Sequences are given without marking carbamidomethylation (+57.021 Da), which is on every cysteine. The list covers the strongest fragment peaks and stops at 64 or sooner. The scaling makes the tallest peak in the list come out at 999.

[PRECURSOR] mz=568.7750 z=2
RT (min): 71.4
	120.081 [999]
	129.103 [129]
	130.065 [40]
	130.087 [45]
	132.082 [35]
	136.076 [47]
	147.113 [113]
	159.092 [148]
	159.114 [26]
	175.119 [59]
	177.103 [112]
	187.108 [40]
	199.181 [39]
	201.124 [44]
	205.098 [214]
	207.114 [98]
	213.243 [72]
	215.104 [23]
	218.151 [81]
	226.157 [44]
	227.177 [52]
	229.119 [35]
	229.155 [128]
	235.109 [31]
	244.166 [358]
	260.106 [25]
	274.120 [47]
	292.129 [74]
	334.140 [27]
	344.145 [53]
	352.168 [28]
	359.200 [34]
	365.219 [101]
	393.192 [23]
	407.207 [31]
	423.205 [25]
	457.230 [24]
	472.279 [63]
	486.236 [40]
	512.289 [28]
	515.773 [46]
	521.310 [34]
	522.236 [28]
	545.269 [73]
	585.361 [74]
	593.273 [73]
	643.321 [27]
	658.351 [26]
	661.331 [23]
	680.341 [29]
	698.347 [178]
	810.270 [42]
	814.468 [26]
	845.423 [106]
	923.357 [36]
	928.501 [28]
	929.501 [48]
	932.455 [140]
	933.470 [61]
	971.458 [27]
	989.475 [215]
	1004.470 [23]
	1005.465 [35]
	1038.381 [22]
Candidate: FGSFEGFFAK
P(correct): 99%
Not ruled out: none found
Mods: none
Molecular formula: C57H73N11O14
Precursor mass error: +1.4 ppm
Bond coverage: 8 of 9
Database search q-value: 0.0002
Protein match: Prostaglandin E synthase 2 (ptges2, Q7ZUC7)
Residues the ladder does not order: E5-G6
Marked peaks: 120.081 -> immonium F; 989.475 -> y9; 205.098 -> b2; 698.347 -> y6; 932.455 -> y8; 129.103 -> y1-H2O; 147.113 -> y1; 177.103 -> a2; 845.423 -> y7; 365.219 -> y3; 207.114 -> internal SF-CO; 218.151 -> y2; 292.129 -> b3; 274.120 -> b3-H2O; 130.087 -> y1-NH3; 201.124 -> y2-NH3; 486.236 -> y9-H2O^2+; 235.109 -> internal SF; 680.341 -> y6-H2O; 512.289 -> y4; 352.168 -> internal GFF; 334.140 -> internal FEG; 971.458 -> y9-H2O; 423.205 -> internal GFFA
Likely interfering peptide: EKGQAFLDDLILDPK [z=3] - 244.166 -> y2; 472.279 -> y4; 585.361 -> y5; 661.331 -> b6; 928.501 -> y8; 1004.470 -> b9

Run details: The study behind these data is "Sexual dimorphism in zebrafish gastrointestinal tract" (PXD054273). Organism(s): Danio rerio. Sample details: material: gastrointestinal tract. Protease: trypsin. Peptides were fragmented with HCD and the spectra were recorded on Q Exactive HF.